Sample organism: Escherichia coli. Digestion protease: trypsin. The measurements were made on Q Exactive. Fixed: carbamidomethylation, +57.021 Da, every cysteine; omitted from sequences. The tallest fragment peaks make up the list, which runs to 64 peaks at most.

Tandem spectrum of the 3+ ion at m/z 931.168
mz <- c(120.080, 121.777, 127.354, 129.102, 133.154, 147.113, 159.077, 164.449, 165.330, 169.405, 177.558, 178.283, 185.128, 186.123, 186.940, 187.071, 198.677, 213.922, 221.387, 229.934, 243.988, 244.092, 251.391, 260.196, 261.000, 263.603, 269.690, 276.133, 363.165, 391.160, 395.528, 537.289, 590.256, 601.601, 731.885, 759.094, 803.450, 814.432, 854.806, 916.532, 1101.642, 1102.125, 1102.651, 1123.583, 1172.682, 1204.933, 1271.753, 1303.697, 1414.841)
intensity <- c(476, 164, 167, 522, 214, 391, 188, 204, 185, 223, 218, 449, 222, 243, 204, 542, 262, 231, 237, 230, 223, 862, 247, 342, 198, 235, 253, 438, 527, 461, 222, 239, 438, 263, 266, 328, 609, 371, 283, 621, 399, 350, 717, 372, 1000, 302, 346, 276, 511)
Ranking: {"DAGFQAFADKVLDAAVAGKITDVEVLK": 0.90}
Calculated mass: 2790.4804 Da
Share of listed intensity explained: 47%
Backbone bonds with an ion: 11 of 26
Protein: Elongation factor Ts (tsf, P0A6P3)
Protein positions: 86-112
Stretches of unproven order: D1-A2, Q5-A6, F7-A15, G18-K19, T21-V25
Matched peaks:
- 120.080: immonium F
- 129.102: y1-H2O
- 147.113: y1
- 159.077: a2
- 187.071: b2
- 244.092: b3
- 260.196: y2
- 276.133: int AGF
- 363.165: a4
- 391.160: b4
- 590.256: b6
- 803.450: y7
- 916.532: y8
- 1101.642: y10
- 1172.682: y11
- 1271.753: y12